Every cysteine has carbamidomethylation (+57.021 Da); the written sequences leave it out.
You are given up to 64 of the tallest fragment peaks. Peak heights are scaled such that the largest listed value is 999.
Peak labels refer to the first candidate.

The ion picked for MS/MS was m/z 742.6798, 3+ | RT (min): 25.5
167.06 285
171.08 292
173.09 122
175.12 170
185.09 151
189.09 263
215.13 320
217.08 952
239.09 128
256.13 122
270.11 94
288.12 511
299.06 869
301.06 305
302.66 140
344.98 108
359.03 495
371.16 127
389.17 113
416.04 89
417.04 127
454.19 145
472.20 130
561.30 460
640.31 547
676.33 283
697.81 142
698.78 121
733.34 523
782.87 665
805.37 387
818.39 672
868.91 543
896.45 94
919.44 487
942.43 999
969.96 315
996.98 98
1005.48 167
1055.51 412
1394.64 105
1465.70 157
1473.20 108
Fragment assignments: {"y1 +R": 175.12, "y5": 561.30, "y6 +D": 676.33, "y7 +E": 805.37, "y8 +H": 942.43, "y9 +L": 1055.51, "y11 2+ +SH": 640.31, "y12 +D": 1394.64, "y12 2+": 697.81, "y13 2+ +A": 733.34, "y14 2+ +V": 782.87, "y15 2+ +A": 818.39, "y16 2+ +T": 868.91, "y17 2+ +T": 919.44, "y18 2+ +T": 969.96, "y19 2+ +A": 1005.48, "b2 +TD": 217.08, "b3 +A": 288.12, "b4 +T": 389.17, "b3-H2O": 270.11, "b4-H2O": 371.16, "b5-H2O": 472.20, "a2": 189.09, "internal AT": 173.09}
Proposed peptide: TDATTTAVADSHLHEDGSIER
Confidence: 99%
Theoretical neutral mass: 2225.0196 Da
Error: -0.9 ppm
Measured neutral mass: 2225.018 Da
Residues the ladder does not order: T1-D2, S11-H12, G17-E20

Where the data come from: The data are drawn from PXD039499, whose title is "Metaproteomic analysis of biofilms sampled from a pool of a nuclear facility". Sample conditions: organism: biofilm bacterial community (Sphingomonas, Caulobacter, Acidovorax); material: biofilm scraped from pool wall; setting: storage pool for radioactive materials in a nuclear facility. Proteins were proteolysed with trypsin. Measured on Q Exactive HF.